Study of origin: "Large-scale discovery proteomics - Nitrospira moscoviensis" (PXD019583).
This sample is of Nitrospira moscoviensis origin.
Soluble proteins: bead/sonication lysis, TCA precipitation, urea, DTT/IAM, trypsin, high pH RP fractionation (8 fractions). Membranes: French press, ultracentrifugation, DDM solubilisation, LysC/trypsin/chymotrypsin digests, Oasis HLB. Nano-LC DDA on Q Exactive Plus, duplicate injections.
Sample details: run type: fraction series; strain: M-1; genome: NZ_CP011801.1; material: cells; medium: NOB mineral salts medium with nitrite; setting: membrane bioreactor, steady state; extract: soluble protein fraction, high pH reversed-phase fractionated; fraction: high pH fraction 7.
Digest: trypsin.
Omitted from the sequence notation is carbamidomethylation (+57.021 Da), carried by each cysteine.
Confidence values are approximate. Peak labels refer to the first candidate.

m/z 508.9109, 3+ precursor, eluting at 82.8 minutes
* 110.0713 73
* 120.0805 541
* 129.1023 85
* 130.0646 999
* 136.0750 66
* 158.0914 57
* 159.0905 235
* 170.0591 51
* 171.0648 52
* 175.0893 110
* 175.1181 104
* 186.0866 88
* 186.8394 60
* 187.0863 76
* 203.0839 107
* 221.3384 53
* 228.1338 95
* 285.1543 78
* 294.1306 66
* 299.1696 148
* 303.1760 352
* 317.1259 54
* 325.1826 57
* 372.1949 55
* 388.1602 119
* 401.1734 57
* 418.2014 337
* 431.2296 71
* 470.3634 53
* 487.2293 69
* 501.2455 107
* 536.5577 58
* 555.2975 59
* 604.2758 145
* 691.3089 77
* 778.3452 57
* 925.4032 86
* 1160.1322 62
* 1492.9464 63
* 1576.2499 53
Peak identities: 120.08 imm(F), 303.18 y3, 418.20 y4, 159.09 imm(W), 299.17 internal AIN, 604.28 y5, 175.09 a2, 203.08 b2, 501.25 b5, 175.12 y1, 228.13 internal IN, 186.09 internal NA, 925.40 y8, 285.15 internal NAV, 691.31 y6, 294.13 y5-17^2, 401.17 y4-17, 158.09 y1-17, 778.35 y7
Proposed peptide: MAINAVFSSWN(deam)GAR
Confidence: confident, 99%
Mods: deamidation on N11; Formula: C67H101N19O20S; Precursor error: -5.4 ppm; Matched intensity: 55%; Bonds covered: 9 of 13; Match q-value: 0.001; Protein: Pyruvate, phosphate dikinase (ppdK, A0A0K2GF53); Measured neutral mass: 1523.711 Da